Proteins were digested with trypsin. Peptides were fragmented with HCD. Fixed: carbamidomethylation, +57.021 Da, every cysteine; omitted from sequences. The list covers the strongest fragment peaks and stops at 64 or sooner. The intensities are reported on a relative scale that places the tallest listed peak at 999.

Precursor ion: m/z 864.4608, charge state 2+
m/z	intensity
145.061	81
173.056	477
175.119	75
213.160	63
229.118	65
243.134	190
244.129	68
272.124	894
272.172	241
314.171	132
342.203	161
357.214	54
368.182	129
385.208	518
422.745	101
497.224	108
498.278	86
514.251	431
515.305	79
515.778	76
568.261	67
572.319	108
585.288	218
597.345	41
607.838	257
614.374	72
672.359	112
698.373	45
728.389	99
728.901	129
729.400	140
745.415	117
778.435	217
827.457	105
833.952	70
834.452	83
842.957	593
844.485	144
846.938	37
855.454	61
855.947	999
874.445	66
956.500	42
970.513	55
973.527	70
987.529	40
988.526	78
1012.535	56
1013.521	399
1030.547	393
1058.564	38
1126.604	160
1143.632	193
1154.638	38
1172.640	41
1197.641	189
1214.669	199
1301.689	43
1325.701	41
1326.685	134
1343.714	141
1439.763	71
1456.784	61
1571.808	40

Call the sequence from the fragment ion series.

Converting the precursor at m/z 864.4608 (2+) to neutral mass gives 1726.907 Da.

The y series goes from the C-terminus, and its starting value is water plus a proton (19.018):
y1 175.119: +156.101 = R
y2 272.172: +97.053 = P
y4 515.305: +243.133 = a gap consistent with D + K, or R + S
y5 614.374: +99.069 = V
y6 745.415: +131.041 = M
y7 844.485: +99.070 = V
y8 973.527: +129.042 = E
y9 1030.547: +57.020 = G
y10 1143.632: +113.085 = L/I
y11 1214.669: +71.037 = A
y12 1343.714: +129.045 = E
y13 1456.784: +113.070 = L/I
Last y ion to MH+: 271.13 = a gap consistent with D + R

b ions, from the N-terminus, starting at a proton (1.007):
b 173.056: +172.049 = a gap consistent with D + G
b 272.124: +99.068 = V
b 385.208: +113.084 = L/I
b 514.251: +129.043 = E
b 585.288: +71.037 = A
b 698.373: +113.085 = L/I

These steps get as far as <172.049>VLEALGEVMV<243.133>PR, leaving the gaps open. Any L could be I.

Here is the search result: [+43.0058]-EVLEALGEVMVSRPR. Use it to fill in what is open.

172.049 Da is [+43.0058]-E, whose residues add up to 172.048.
243.133 Da is SR, whose residues add up to 243.133.
The whole peptide comes to 1726.904 Da, against 1726.907 measured.

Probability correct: 0.99
Assignments:
mz,ion
175.119,y1
272.172,y2
515.305,y4
614.374,y5
745.415,y6
844.485,y7
422.745,y7^2
973.527,y8
1030.547,y9
515.778,y9^2
1143.632,y10
572.319,y10^2
1214.669,y11
607.838,y11^2
1343.714,y12
672.359,y12^2
1456.784,y13
728.901,y13^2
778.435,y14^2
173.056,b1
272.124,b2
385.208,b3
514.251,b4
585.288,b5
698.373,b6
498.278,y4-NH3
597.345,y5-NH3
728.389,y6-NH3
827.457,y7-NH3
956.500,y8-NH3
1012.535,y9-H2O
1013.521,y9-NH3
1126.604,y10-NH3
1197.641,y11-NH3
1325.701,y12-H2O
1326.685,y12-NH3
1439.763,y13-NH3
145.061,a1
244.129,a2
357.214,a3
855.454,prec-H2O^2
855.947,prec-NH3^2
213.160,int VL
229.118,int EV
243.134,int LE
314.171,int LEA
342.203,int VLE
729.400,y13^2 M+1